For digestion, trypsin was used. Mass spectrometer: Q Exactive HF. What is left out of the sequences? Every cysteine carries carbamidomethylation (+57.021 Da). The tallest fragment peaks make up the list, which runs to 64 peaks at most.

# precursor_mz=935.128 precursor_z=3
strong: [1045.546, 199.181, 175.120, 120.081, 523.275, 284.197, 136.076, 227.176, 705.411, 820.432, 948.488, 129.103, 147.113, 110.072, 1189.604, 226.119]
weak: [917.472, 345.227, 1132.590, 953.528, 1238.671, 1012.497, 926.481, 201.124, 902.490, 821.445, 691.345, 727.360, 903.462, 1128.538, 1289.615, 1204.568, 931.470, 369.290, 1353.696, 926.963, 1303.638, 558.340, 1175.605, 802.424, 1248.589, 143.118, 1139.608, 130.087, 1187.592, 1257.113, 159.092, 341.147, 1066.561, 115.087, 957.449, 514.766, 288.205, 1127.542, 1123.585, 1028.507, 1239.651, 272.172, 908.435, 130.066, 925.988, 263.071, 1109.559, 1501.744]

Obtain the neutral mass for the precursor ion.
2802.362 Da, which is the difference m/z − 1.00728 multiplied by 3.

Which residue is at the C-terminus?
R = arginine.

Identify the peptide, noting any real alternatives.
IIGIFSGHQWVDM[Oxidation]NGSPQDFNVAVR
Estimated probability: 0.99
Also possible: none in contention

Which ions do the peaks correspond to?
y9: 1045.55
a2: 199.18
y1: 175.12
immonium F: 120.08
y9²⁺: 523.28
b3: 284.20
b2: 227.18
y6: 705.41
y7: 820.43
y8: 948.49
immonium H: 110.07
y11: 1189.60
PQ internal: 226.12
y3: 345.23
y10: 1132.59
b9: 953.53
b11: 1238.67
y8-NH3: 931.47
b12: 1353.70
y12: 1303.64
y5: 558.34
y7-H2O: 802.42
b10: 1139.61
immonium W: 159.09
PQD internal: 341.15
y9-NH3²⁺: 514.77
y9-NH3: 1028.51
DM[Oxidation] internal: 263.07

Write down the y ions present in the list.
y1, y3, y5, y6, y7, y8, y9, y10, y11 and y12.

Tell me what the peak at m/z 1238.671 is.
m/z 1238.671 is assigned as b11, that is, the first 11 residues (IIGIFSGHQWV), charge 1+.

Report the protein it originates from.
Serine protease 23 (PRSS23, O95084), residues 336 to 360.

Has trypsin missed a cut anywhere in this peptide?
The peptide contains none.